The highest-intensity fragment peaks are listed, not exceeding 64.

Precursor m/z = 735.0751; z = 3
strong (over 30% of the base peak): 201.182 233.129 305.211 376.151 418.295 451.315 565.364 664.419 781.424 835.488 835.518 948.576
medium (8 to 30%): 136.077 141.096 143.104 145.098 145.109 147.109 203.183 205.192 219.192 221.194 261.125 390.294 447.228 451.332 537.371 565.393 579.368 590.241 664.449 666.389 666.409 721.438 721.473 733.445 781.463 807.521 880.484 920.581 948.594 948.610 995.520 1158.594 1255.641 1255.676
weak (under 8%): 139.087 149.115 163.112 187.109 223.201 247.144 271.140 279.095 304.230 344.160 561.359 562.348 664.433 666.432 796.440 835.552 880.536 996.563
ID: [iTRAQ8plex]-IFVGNLPYDVDSQK[iTRAQ8plex]
Estimated confidence: 99%
Modified residues: an iTRAQ 8-plex tag on the N-terminus and an iTRAQ 8-plex tag on K14
Chemical formula: C87[13C]14H159N23[15N]2O29
Mass error: -5.0 ppm
Explained intensity: 52%
Backbone bonds with an ion: 13 of 13
Precursor neutral mass: 2202.203 Da
Annotation: 418.295 b(1), 835.488 b(5), 565.364 b(2), 451.315 y(1), 948.576 b(6), 781.424 y(4), 305.211 whole tag, 721.438 b(4), 666.409 y(3), 136.077 imm(Y), 537.371 a(2), 579.368 y(2), 590.241 int PYDVD, 920.581 a(6), 390.294 a(1), 995.520 y(6), 1255.641 y(8), 880.484 y(5), 1158.594 y(7), 247.144 int FV, 562.348 y(2)-NH3, 561.359 y(2)-H2O, 664.433 b(3), 271.140 int VGN, 279.095 int YD

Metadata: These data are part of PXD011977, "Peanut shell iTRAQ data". The biological source of the sample is Arachis hypogaea. Recorded for this sample: run type: fraction series; material: shell; extract: high-pH reversed-phase peptide fraction; itraq channels: mixed treatment conditions. Proteolysis: trypsin. Recorded on TripleTOF 5600.